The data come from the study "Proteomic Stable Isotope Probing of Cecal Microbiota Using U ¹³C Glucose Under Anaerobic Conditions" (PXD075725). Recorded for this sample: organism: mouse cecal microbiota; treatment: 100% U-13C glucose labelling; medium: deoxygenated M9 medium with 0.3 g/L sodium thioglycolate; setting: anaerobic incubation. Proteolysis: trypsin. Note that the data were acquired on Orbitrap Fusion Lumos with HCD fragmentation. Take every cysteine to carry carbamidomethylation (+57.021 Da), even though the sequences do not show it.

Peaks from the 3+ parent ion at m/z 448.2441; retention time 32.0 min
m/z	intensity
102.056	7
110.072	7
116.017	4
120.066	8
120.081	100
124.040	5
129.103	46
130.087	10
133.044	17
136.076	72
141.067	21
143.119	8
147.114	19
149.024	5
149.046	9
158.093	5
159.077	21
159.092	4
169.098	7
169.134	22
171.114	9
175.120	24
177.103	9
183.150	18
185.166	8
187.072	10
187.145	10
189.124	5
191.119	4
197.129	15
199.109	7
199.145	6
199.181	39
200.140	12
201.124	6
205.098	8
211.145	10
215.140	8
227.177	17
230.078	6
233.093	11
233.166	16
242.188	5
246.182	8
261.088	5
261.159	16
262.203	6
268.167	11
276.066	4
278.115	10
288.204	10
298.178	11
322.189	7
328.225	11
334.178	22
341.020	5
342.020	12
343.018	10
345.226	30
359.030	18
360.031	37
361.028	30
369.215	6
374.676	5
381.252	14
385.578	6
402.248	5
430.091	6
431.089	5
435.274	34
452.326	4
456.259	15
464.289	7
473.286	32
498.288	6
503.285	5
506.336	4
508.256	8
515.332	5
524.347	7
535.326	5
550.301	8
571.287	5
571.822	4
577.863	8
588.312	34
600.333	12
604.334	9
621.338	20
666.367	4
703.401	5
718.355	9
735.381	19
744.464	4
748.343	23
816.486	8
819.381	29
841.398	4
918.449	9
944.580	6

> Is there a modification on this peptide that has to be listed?
Nope.

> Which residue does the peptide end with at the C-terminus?
Arginine (R)

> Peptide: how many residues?
The peptide is 12 residues long.

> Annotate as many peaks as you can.
immonium C(cam) (133.044); y1-NH3 (158.093); y1 (175.120); a2 (199.181); b2 (227.177); internal-PVA (268.167); y2 (288.204); internal-TPV (298.178); b3 (328.225); y3 (345.226); internal-TPVA (369.215); y6(2+) (374.676); y4-NH3 (456.259); y4 (473.286); b5-H2O (506.336); y9(2+) (508.256); b5 (524.347); y5-NH3 (571.287); y5 (588.312); y6 (748.343); y7 (819.381); y8 (918.449)

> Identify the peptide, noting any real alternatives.
LITPVACDQGLR
Match probability: 0.99
Also possible: n/a